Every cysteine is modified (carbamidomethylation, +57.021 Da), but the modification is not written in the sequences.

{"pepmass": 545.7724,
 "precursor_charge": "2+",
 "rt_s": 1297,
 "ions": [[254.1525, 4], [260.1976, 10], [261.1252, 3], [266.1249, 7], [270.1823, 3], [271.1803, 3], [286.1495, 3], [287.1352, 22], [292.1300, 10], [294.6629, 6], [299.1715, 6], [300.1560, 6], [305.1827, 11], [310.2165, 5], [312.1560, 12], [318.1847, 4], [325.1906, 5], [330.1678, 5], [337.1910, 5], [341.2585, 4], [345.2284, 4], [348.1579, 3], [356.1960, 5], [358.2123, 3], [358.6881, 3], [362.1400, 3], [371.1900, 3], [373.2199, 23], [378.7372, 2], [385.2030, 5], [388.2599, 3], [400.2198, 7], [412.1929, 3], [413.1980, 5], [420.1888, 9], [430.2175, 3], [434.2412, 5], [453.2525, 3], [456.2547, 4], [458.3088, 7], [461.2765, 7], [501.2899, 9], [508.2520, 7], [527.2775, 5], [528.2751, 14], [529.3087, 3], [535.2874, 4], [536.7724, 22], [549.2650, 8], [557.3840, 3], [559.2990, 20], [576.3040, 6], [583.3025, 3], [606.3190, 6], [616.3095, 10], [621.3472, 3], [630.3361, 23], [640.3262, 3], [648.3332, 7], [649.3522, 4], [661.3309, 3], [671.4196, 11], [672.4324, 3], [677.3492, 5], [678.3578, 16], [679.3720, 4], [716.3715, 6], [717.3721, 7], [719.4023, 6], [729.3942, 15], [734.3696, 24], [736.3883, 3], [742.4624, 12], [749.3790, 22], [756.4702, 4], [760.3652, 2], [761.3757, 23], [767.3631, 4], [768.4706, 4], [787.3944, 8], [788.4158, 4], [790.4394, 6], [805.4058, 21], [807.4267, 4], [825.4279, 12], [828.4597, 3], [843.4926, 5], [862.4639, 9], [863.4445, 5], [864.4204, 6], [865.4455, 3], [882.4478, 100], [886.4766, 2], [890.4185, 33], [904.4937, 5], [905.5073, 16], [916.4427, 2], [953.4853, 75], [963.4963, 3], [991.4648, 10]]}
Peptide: VTEMAWPTR
Match confidence: very high
Lower-ranked matches: none found
Mods: none
Formula: C48H75N13O14S
Calculated monoisotopic mass: 1089.5277 Da
Matched intensity: 17%
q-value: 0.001
Species: Myxococcus xanthus
Residues whose order the peaks leave open: P7-R9
Ion assignments: b3-H2O at 312.1560, b3 at 330.1678, y3-NH3 at 356.1960, y3 at 373.2199, y4 at 559.2990, y5 at 630.3361, y6 at 761.3757, y7 at 890.4185, y8 at 991.4648

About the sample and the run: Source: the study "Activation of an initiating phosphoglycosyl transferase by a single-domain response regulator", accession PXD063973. Species: Myxococcus xanthus DK 1622. Sample details: strain: DK1622 background; material: cells. Digestion protease: trypsin. The measurements used Orbitrap Exploris 480 as the mass spectrometer and HCD for fragmentation.